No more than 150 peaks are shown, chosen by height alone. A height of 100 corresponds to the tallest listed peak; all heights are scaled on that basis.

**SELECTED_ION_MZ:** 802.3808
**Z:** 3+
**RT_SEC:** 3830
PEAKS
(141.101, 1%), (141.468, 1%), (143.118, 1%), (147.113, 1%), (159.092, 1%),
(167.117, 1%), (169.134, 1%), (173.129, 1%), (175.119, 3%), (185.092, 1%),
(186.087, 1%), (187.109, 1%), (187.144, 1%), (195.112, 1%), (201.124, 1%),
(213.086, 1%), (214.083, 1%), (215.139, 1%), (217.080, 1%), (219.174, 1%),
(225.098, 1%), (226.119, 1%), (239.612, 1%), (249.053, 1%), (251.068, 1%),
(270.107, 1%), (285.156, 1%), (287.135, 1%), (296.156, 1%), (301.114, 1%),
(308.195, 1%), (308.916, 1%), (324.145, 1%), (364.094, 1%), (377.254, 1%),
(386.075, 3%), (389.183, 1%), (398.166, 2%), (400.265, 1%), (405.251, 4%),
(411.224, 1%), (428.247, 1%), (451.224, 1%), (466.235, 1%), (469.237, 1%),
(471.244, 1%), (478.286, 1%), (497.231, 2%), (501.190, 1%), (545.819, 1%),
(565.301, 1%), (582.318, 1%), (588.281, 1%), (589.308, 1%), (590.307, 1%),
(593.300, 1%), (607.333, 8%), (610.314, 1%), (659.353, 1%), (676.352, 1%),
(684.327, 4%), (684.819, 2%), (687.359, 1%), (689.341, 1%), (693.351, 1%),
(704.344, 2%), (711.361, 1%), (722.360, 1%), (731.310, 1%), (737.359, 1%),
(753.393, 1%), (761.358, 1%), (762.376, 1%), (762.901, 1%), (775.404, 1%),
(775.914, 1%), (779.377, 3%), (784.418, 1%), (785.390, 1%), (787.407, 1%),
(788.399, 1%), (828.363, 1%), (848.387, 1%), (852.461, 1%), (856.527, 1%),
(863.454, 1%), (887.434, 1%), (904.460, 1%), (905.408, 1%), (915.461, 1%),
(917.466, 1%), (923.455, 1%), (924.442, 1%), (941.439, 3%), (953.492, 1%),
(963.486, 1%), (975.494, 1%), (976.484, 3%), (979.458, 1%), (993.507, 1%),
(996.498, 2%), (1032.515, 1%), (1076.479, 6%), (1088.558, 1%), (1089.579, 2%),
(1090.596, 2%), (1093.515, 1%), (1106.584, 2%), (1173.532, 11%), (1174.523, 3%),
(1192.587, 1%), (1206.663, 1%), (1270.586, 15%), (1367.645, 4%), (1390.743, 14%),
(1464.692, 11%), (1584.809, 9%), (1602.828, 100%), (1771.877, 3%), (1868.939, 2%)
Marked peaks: Imm-W 159.092, y1 175.119, b3-H2O 214.083, y2-NH3 287.135, internal PPL 308.195, y5-NH3++ 324.145, internal PPPL 405.251, y12++ 684.327, b8 731.310, y6 761.358, b9 828.363, y7 848.387, b10 941.439, y9 1076.479, y10 1173.532, y11 1270.586, y12 1367.645, y13 1464.692, y16 1771.877, y17 1868.939
Best candidate: GSSMSSPPPLPPPPPMSPSWSER, good
Mods: none | Backbone bonds with an ion: 12 of 22 | Protein: Isoform 2 of Synaptopodin (SYNPO, Q8N3V7-2)

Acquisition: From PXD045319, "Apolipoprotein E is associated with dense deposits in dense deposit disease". This one is from Homo sapiens. Sample conditions: material: laser-microdissected glomeruli (FFPE kidney biopsy); clinical group: C3 glomerulonephritis. Digestion protease: trypsin.